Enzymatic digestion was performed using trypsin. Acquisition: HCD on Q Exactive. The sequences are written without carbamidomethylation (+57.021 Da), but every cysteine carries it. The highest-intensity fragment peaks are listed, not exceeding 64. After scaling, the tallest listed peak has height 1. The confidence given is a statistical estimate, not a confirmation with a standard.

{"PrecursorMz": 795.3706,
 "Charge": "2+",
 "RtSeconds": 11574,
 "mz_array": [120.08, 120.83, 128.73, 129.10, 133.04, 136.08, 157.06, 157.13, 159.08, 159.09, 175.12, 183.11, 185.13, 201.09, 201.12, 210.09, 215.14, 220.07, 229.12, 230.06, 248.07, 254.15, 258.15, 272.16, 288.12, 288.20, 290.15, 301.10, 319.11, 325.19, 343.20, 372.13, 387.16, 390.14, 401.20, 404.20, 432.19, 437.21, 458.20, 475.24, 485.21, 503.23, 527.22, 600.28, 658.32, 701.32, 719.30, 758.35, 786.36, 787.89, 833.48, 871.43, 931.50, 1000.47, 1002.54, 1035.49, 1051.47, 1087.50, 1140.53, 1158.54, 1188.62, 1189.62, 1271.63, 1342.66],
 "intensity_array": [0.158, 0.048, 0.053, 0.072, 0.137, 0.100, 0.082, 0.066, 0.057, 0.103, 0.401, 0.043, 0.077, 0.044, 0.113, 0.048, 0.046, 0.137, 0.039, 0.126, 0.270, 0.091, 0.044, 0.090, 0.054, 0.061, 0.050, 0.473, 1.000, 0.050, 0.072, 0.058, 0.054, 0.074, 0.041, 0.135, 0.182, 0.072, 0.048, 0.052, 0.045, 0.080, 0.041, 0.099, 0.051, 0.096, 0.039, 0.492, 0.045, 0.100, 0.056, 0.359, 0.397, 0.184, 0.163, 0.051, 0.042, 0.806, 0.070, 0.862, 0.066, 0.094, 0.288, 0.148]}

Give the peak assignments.
b3: 319.11
y10: 1158.54
y9: 1087.50
y6: 758.35
b3-H2O: 301.10
y1: 175.12
y7: 871.43
y11: 1271.63
b2: 248.07
y8: 1000.47
b4: 432.19
imm(F): 120.08
y12: 1342.66
a2: 220.07
a1: 133.04
a4: 404.20
b2-H2O: 230.06
imm(Y): 136.08
y4: 600.28
y5: 701.32
int. SAL-H2O: 254.15
int. SAL: 272.16
b5: 503.23
int. AL: 185.13
y3: 437.21
int. SALA: 343.20
y10-H2O: 1140.53
int. AL-CO: 157.13
int. SA: 159.08
a5: 475.24
y2: 290.15
b5-H2O: 485.21
precursor-H2O 2+: 786.36
int. LASE: 401.20
b7: 719.30

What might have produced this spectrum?
CSALASEIGTYFDR - confident, 99%

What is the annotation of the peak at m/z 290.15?
The identity of the m/z 290.15 peak is y2: the last 2 residues (DR), charge 1+.

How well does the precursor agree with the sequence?
Calculated m/z 795.3669 implies an error of +4.7 ppm.